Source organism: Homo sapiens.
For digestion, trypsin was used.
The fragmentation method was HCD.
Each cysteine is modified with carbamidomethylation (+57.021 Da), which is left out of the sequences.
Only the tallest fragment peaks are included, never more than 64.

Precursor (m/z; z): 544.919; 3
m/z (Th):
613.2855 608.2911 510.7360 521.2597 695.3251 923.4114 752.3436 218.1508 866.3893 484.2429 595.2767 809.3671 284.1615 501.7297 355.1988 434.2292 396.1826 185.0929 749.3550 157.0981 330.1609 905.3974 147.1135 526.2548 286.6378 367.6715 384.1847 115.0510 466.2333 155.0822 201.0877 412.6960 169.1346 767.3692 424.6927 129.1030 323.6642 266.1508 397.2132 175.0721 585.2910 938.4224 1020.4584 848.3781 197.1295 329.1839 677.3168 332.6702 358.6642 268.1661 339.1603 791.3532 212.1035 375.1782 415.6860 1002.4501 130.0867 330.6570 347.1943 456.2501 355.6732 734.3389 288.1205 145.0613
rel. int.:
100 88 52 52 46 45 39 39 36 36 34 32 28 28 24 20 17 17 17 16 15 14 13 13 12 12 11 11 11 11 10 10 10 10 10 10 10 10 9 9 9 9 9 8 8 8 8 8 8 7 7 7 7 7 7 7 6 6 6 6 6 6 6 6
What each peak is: {"147.1135": "y1", "218.1508": "y2", "347.1943": "y3", "434.2292": "y4", "521.2597": "y5", "608.2911": "y6", "695.3251": "y7", "752.3436": "y8", "809.3671": "y9", "866.3893": "y10", "923.4114": "y11", "1020.4584": "y12", "510.7360": "y12 2+", "185.0929": "b2", "284.1615": "b3", "355.1988": "b4", "484.2429": "b5", "613.2855": "b6", "938.4224": "b11", "129.1030": "y1-H2O", "130.0867": "y1-NH3", "329.1839": "y3-H2O", "677.3168": "y7-H2O", "339.1603": "y7-H2O 2+", "734.3389": "y8-H2O", "367.6715": "y8-H2O 2+", "791.3532": "y9-H2O", "396.1826": "y9-H2O 2+", "848.3781": "y10-H2O", "424.6927": "y10-H2O 2+", "905.3974": "y11-H2O", "1002.4501": "y12-H2O", "501.7297": "y12-H2O 2+", "266.1508": "b3-H2O", "466.2333": "b5-H2O", "595.2767": "b6-H2O", "749.3550": "b8-H2O", "157.0981": "a2", "456.2501": "a5", "585.2910": "a6", "115.0510": "internal-GG", "145.0613": "internal-GS", "155.0822": "internal-PG", "169.1346": "internal-PV-CO", "175.0721": "internal-SS", "197.1295": "internal-PV", "201.0877": "internal-AE", "212.1035": "internal-PGG", "268.1661": "internal-PVA", "288.1205": "internal-SEA", "397.2132": "internal-PVAE", "526.2548": "internal-PVAEE"}
Match: SPVAEEPGGGGSSSSEAK (prob. 95%)
Modified residues: none
Formula: C65H105N19O30
Bond coverage: 16 of 17
Protein's organism: Homo sapiens
Observed mass: 1631.735 Da
Residues whose order the peaks leave open: S1-P2